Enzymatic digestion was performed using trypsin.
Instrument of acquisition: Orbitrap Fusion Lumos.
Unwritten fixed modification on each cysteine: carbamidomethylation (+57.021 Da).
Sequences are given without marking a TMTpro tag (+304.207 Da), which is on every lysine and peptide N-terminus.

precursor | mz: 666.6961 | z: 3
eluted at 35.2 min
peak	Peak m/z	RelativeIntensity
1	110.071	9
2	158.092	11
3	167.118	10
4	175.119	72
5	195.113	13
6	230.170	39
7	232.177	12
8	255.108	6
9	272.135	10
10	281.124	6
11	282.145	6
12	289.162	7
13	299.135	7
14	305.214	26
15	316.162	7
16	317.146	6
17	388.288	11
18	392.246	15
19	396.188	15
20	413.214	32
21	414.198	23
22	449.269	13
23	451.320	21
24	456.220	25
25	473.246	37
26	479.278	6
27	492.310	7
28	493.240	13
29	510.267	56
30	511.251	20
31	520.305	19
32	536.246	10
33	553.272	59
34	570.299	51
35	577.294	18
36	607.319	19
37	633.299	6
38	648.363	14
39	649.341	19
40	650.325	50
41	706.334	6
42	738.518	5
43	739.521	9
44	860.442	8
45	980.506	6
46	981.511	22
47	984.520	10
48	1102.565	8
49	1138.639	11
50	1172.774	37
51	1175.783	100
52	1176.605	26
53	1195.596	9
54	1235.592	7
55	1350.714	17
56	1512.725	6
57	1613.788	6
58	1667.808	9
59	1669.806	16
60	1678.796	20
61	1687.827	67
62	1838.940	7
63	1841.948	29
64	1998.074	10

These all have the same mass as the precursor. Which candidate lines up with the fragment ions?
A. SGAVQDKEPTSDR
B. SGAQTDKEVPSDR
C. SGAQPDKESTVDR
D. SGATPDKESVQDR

Chosen: C (SGAQPDKESTVDR). b and y ions matched to peaks: 4 for A, 6 for B, 11 for C and 4 for D.

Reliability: very high, 99%
Interpreted peaks: 175.119: y1 | 195.113: y3^2+ | 577.294: y5 | 706.334: y6 | 1138.639: y7 | 1350.714: y9 | 392.246: b1 | 449.269: b2 | 520.305: b3 | 648.363: b4 | 860.442: b6 | 158.092: y1-NH3 | 272.135: y2-H2O | 492.310: a3 | 1998.074: precursor | 305.214: intact tag